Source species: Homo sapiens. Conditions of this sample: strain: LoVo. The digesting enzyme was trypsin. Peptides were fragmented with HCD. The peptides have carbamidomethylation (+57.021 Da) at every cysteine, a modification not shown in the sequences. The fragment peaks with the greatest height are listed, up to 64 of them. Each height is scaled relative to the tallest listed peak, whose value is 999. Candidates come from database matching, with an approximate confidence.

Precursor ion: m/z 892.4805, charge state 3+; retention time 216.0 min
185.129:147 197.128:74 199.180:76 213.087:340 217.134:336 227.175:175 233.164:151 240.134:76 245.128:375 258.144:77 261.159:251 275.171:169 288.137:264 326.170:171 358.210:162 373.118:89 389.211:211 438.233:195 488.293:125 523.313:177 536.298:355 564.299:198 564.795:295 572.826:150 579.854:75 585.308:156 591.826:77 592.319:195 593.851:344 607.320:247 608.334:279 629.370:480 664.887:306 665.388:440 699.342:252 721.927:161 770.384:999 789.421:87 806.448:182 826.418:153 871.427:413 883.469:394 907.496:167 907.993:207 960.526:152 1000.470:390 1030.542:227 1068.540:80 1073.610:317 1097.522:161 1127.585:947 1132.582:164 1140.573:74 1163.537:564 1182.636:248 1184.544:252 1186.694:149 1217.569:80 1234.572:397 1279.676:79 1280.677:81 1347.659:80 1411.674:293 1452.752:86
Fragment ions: y2 +QK at 275.171, y3 +Y at 438.233, y4 +F at 585.308, y5 +N at 699.342, y6 +A at 770.384, y7 +T at 871.427, y8 +E at 1000.470, y9 +Y at 1163.537, y10 +A at 1234.572, y11 +L at 1347.659, b7 at 806.448, b9 +PG at 960.526, b10 +L at 1073.610, b11 +I at 1186.694, b11²⁺ at 593.851, b12²⁺ +A at 629.370, b13²⁺ +A at 664.887, y2-NH3 at 258.144, y19-H2O²⁺ at 1030.542, b7-NH3 at 789.421, b13²⁺+i at 665.388
Proposed peptides: {"[+43.0058]-AIELKHAPGLIAALAYETANFYQK": "90%", "AIELK[+43.0058]HAPGLIAALAYETANFYQK": "5%"}
The fragments leave the site open.
Chemical formula: C124H191N31O35 | Theoretical neutral mass: 2674.4119 Da | Mass error: +2.9 ppm | Explained intensity: 42% | Organism: Homo sapiens | Observed mass: 2674.420 Da